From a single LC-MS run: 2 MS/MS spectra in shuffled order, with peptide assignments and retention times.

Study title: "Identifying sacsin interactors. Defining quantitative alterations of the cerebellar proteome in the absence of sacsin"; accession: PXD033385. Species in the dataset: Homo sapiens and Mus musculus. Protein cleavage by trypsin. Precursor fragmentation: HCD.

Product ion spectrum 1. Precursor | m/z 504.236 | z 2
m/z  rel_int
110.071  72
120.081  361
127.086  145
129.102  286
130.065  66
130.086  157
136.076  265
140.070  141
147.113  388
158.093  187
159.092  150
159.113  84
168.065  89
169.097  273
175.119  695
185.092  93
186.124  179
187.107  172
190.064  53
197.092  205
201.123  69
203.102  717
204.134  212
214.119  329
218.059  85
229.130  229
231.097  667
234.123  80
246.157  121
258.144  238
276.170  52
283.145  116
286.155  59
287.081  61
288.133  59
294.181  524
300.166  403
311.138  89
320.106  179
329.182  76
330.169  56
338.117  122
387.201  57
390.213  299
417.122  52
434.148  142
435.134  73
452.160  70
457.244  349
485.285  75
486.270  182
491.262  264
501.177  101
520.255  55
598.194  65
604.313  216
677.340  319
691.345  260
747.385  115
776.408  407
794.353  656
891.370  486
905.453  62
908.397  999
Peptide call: VNCSFYFK
Est. probability: 99%
Fragment ions: 120.081 (imm(F)); 129.102 (y1-H2O); 130.086 (y1-NH3); 136.076 (imm(Y)); 147.113 (y1); 186.124 (a2); 197.092 (b2-NH3); 214.119 (b2); 276.170 (y2-H2O); 294.181 (y2); 320.106 (internal-CSF-H2O); 338.117 (internal-CSF); 452.160 (internal-NCSF); 457.244 (y3); 501.177 (internal-CSFY); 604.313 (y4); 691.345 (y5); 794.353 (y6); 891.370 (y7-NH3); 908.397 (y7)
RT: 46.0 min

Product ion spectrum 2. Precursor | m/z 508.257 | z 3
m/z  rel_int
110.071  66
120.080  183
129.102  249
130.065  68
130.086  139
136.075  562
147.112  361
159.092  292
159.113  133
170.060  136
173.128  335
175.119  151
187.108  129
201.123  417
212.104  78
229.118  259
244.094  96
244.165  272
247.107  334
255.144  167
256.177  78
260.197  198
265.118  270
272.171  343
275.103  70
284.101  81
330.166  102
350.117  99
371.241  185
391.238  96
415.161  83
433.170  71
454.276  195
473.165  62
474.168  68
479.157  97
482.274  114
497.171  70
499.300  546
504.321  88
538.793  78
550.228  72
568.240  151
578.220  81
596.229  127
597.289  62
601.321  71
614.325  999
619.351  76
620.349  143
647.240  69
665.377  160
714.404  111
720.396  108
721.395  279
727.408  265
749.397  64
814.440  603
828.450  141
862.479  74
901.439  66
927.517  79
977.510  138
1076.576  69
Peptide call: VECTYISIDQVPR
Est. probability: 99%
Fragment ions: 136.075 (imm(Y)); 175.119 (y1); 201.123 (a2); 229.118 (b2); 244.094 (internal-DQ); 247.107 (internal-TY-H2O); 255.144 (y2-NH3); 265.118 (internal-TY); 272.171 (y2); 371.241 (y3); 415.161 (b4-H2O); 433.170 (b4); 482.274 (y4-NH3); 497.171 (internal-ECTY); 499.300 (y4); 614.325 (y5); 727.408 (y6); 814.440 (y7); 927.517 (y8)
RT: 51.8 min